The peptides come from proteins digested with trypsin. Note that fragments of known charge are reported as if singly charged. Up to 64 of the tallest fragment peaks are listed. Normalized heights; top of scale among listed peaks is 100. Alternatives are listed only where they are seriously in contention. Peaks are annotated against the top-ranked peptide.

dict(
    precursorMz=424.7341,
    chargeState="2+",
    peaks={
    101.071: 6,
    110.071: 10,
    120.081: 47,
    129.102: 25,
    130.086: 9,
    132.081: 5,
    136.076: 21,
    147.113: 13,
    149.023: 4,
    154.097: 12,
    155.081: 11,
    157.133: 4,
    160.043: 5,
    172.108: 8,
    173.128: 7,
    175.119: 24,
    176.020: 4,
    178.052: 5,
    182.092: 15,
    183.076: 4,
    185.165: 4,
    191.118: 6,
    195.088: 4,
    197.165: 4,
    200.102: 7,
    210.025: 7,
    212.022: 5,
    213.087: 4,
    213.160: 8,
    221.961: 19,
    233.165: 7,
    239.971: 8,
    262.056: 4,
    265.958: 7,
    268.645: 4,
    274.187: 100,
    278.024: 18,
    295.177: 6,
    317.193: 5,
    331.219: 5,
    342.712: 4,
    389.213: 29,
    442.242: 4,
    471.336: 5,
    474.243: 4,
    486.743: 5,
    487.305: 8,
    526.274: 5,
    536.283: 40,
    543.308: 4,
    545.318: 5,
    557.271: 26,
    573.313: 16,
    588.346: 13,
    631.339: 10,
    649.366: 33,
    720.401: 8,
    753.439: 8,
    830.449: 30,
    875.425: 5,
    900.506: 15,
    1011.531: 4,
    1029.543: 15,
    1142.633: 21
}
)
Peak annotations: 175.119 is y(1), 274.187 is y(2), 389.213 is y(3), 536.283 is y(4), 268.645 is y(4)^2, 649.366 is y(5), 720.401 is y(6), 200.102 is b(2), 182.092 is b(2)-H2O, 183.076 is b(2)-NH3, 295.177 is b(3)-H2O, 442.242 is b(4)-H2O, 557.271 is b(5)-H2O, 101.071 is a(1), 172.108 is a(2), 120.081 is imm(F)
Suggested sequence: QALFDVR, confident, 99%
Elemental formula: C38H61N11O11; Monoisotopic mass: 847.4552 Da; Intensity explained: 46%; Order not fixed by the main ion series: none